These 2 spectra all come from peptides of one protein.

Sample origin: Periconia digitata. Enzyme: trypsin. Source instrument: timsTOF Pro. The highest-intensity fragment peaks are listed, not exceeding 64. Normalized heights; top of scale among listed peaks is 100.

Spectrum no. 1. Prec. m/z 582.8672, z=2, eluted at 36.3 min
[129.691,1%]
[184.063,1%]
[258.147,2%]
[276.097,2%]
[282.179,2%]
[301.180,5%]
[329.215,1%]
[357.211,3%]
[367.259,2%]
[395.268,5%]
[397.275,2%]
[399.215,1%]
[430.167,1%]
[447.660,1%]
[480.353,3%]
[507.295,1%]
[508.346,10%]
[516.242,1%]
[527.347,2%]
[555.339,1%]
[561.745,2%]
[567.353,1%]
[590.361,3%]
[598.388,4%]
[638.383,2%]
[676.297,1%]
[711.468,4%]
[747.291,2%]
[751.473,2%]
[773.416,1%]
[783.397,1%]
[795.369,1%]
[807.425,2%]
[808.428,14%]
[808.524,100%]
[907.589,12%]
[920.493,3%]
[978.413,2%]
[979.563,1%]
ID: SGIVPLALIPGK
Match probability: 99%
Annotated peaks: {"808.524": "y8", "907.589": "y9", "508.346": "internal-PLALI", "301.180": "y3", "711.468": "y7", "598.388": "y6", "357.211": "b4", "527.347": "y5", "282.179": "internal-PLA", "638.383": "b7", "258.147": "b3", "751.473": "b8", "329.215": "a4", "567.353": "b6"}

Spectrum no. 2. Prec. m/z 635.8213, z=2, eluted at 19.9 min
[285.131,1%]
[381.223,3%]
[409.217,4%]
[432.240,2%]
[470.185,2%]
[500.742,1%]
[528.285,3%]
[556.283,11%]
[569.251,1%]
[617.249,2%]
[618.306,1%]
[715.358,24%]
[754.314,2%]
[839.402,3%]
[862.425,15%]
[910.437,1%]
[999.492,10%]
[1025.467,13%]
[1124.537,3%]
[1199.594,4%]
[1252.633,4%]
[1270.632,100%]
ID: ASLHFPADADVK
Match probability: 99%
Annotated peaks: {"1270.632": "parent", "715.358": "y7", "862.425": "y8", "1025.467": "b10", "556.283": "b5", "999.492": "y9", "409.217": "b4", "1199.594": "y11", "381.223": "a4", "839.402": "b8", "1124.537": "b11", "432.240": "y4", "470.185": "internal-PADAD", "910.437": "b9", "285.131": "internal-HF", "569.251": "internal-PADADV", "618.306": "y6"}

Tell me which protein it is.
ATP citrate synthase (PDIGIT_LOCUS505, A0A9W4XGA8).

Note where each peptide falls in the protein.
ASLHFPADADVK (246-257), SGIVPLALIPGK (668-679).

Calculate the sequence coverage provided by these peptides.
24 of 688 amino acid residues (3%).